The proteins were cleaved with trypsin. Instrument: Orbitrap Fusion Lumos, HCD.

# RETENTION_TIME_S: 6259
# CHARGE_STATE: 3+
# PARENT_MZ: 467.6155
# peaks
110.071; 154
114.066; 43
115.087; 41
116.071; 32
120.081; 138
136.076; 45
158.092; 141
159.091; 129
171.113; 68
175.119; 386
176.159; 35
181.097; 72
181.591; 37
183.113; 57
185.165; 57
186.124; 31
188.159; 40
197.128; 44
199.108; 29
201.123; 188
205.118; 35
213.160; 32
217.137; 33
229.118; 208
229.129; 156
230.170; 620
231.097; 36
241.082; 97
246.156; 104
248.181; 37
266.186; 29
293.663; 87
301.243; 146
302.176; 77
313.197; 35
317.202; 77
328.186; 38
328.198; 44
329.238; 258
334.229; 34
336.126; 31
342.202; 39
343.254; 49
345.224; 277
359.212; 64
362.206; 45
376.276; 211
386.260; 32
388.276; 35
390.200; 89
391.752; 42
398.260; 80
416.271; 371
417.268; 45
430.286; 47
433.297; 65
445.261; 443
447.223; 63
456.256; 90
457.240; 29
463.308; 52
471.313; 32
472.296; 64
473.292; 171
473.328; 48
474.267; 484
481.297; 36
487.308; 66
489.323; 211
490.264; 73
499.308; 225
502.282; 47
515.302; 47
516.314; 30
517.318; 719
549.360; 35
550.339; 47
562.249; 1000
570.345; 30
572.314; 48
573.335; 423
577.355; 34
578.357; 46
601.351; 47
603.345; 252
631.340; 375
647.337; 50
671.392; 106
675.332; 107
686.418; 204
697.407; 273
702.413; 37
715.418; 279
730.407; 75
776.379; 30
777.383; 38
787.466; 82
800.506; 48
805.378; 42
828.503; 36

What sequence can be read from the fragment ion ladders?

The precursor appears at m/z 467.6155 with charge 3+; its neutral mass is 1399.825 Da.

y ladder, read from the C-terminal end, beginning with water plus a proton (19.018):
y1 175.119: +156.101 = R
y2 246.156: +71.037 = A
y3 345.224: +99.068 = V
y4 474.267: +129.043 = E
y5 573.335: +99.068 = V
y6 686.418: +113.083 = L/I
y7 787.466: +101.048 = T
Last y -> MH+ (whole peptide): 613.37 = a gap (residues unknown)

b series, read from the N-terminus, beginning at a proton (1.007):
b1 329.238: +328.231 = V with the terminal +229.16
b2 416.271: +87.033 = S
b3 517.318: +101.047 = T
b5 715.418: +198.100 = possibly P + T
b6 828.503: +113.085 = L/I

The complement of y 787.466 lies 97.06 from b 517.318: P

We match the spectrum to [TMT6plex]-VSTPTLVEVAR, calculated mass 1399.824 Da. These steps cannot tell L from I.

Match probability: 99%
Peak assignments: y1-NH3 = 158.092, int(VA) = 171.113, y1 = 175.119, int(TP-H2O) = 181.097, int(LV-CO) = 185.165, int(TP) = 199.108, int(VE-CO) = 201.123, int(LV) = 213.160, int(VE) = 229.118, y2-NH3 = 229.129, cleaved tag = 230.170, y2 = 246.156, a1 = 301.243, int(VEV) = 328.186, y3-NH3 = 328.198, b1 = 329.238, int(LVE) = 342.202, y3 = 345.224, a2 = 388.276, b2-H2O = 398.260, b2 = 416.271, y4-H2O = 456.256, y4-NH3 = 457.240, y4 = 474.267, a3 = 489.323, b3-H2O = 499.308, b3 = 517.318, y5 = 573.335, y6 = 686.418, b5-H2O = 697.407, b5 = 715.418, y7 = 787.466, a6 = 800.506, b6 = 828.503